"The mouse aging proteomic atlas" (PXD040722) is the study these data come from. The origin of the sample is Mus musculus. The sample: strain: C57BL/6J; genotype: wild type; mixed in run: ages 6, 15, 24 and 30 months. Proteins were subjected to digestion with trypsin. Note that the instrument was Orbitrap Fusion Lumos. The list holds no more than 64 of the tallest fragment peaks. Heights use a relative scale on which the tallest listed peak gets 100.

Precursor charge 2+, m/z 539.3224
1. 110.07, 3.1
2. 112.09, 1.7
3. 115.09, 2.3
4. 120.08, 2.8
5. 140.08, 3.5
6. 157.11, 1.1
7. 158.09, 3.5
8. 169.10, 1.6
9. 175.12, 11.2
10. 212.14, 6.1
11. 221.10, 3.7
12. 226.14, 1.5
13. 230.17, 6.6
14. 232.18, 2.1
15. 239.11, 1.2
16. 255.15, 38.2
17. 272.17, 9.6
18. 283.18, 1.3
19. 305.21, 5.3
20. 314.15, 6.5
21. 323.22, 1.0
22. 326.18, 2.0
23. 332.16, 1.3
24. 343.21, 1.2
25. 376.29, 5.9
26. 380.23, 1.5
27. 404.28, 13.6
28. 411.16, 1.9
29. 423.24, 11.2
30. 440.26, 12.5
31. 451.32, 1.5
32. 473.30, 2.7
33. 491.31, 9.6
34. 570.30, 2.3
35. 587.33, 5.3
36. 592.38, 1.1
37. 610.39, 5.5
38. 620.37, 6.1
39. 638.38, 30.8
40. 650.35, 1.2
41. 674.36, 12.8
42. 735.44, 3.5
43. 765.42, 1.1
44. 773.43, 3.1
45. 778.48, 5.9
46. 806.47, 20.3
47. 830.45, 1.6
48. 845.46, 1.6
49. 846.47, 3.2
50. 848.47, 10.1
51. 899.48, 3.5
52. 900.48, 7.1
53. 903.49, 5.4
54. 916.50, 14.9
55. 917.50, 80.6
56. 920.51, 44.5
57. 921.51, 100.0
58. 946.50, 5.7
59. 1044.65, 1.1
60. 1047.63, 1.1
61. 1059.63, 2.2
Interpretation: [+304.2071]-VSFPAPR
Confidence: 99%
Modified residues: a TMTpro tag on the N-terminus; Backbone bonds with an ion: 6 of 6; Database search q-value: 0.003; Organism: Mus musculus; Precursor neutral mass: 1076.630 Da; Peptide ends: one end was not made by the enzyme
Marked peaks:
mz,ion
112.09,Imm-R-NH3
120.08,Imm-F
157.11,y1-H2O
158.09,y1-NH3
175.12,y1
255.15,y2-NH3
272.17,y2
305.21,cleaved tag
314.15,int. SFP-H2O
326.18,y3-NH3
332.16,int. SFP
343.21,y3
376.29,a1
404.28,b1
423.24,y4-NH3
440.26,y4
473.30,b2-H2O
491.31,b2
570.30,y5-NH3
587.33,y5
610.39,a3
620.37,b3-H2O
638.38,b3
674.36,y6
735.44,b4
778.48,a5
806.47,b5